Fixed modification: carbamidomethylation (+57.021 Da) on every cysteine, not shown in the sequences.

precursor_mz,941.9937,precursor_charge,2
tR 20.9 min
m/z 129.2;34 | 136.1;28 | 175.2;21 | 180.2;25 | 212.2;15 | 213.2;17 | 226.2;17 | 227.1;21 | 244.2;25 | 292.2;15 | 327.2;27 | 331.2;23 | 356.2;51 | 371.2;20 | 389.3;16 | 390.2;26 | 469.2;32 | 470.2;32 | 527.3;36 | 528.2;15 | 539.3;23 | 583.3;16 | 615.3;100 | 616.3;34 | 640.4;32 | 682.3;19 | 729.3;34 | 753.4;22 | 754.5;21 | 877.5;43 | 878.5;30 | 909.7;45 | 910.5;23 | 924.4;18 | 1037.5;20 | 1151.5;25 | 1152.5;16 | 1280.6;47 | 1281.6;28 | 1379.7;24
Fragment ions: 175.2 [y1+ +R]; 390.2 [y3+ +TN]; 527.3 [y4+ +H]; 640.4 [y5+ +L]; 753.4 [y6+ +I]; 1037.5 [y9+ +GNI]; 1151.5 [y10+ +N]; 1280.6 [y11+ +E]; 1379.7 [y12+ +V]; 528.2 [y4+ isotope]; 1152.5 [y10+ isotope]; 1281.6 [y11+ isotope]
Best hit: LM[Oxidation]DKVENGNIILHTNR
Probability: 99%
Other contenders: none
Mods: oxidation on M2
Chemical formula: C79H135N25O26S
Bond coverage: 9 of 15
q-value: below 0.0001
Residues whose order the peaks leave open: L1-K4, G8-I10, T14-N15

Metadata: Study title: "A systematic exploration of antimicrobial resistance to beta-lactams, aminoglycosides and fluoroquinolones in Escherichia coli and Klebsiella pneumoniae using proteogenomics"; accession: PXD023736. Derived from Escherichia coli. Recorded for this sample: material: cell pellet; medium: Mueller-Hinton II broth; time: overnight culture. Cleaved with trypsin. The spectra come from Orbitrap Fusion Lumos, and fragmentation was by HCD. The fragment scans are low resolution (about ±0.5 m/z).